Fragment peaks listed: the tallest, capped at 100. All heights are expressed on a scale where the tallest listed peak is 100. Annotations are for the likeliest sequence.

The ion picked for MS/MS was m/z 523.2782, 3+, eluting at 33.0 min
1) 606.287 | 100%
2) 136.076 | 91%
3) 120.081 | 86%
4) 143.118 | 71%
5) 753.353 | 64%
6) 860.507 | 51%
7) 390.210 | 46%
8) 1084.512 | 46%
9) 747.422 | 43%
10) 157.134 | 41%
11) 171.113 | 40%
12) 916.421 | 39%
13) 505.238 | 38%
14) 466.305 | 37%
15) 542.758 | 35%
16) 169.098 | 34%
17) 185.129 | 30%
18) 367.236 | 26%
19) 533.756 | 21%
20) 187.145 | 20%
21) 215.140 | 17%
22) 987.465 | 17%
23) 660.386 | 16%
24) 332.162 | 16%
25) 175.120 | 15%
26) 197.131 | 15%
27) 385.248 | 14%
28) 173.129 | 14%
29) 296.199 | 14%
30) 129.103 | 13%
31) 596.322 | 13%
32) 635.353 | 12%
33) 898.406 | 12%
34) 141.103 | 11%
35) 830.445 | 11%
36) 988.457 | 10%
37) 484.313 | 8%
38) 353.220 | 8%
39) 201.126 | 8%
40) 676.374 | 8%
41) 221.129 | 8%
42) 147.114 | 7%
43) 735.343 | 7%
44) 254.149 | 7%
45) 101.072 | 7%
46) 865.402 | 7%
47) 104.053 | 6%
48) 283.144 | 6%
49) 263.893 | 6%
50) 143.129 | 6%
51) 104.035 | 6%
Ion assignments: 175.120 -> y(1); 390.210 -> y(3); 505.238 -> y(4); 606.287 -> y(5); 753.353 -> y(6); 916.421 -> y(7); 987.465 -> y(8); 1084.512 -> y(9); 542.758 -> y(9)++; 171.113 -> b(2); 385.248 -> b(4); 484.313 -> b(5); 735.343 -> y(6)-H2O; 898.406 -> y(7)-H2O; 533.756 -> y(9)-H2O++; 367.236 -> b(4)-H2O; 466.305 -> b(5)-H2O; 143.118 -> a(2); 141.103 -> internal PA-CO; 169.098 -> internal PA; 187.145 -> internal IT-CO; 197.131 -> internal VP; 215.140 -> internal IT; 332.162 -> internal PAY; 101.072 -> Q immonium; 120.081 -> F immonium; 136.076 -> Y immonium
Assignment: AVITVPAYFTDSQR [very strong]
Modified residues: none
Elemental formula: C71H110N18O22
Mass error: +5.5 ppm
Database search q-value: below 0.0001
Measured neutral mass: 1566.813 Da
Stretches of unproven order: A1-V2, I3-T4, S12-Q13

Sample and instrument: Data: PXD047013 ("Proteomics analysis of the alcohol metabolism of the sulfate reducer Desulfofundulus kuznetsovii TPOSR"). organism=Desulfofundulus sp. TPOSR. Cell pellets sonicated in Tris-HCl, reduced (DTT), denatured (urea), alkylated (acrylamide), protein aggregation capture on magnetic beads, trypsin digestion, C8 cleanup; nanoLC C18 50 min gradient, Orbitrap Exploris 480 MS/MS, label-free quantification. Recorded for this sample: strain: TPOSR (DSM 110707); genome: GCF_011393055.1; material: cells; treatment: lactate (20 mM) as electron donor; time: mid-exponential phase. The digest was prepared with trypsin. Fragmentation by HCD; spectra measured on Orbitrap Exploris 480.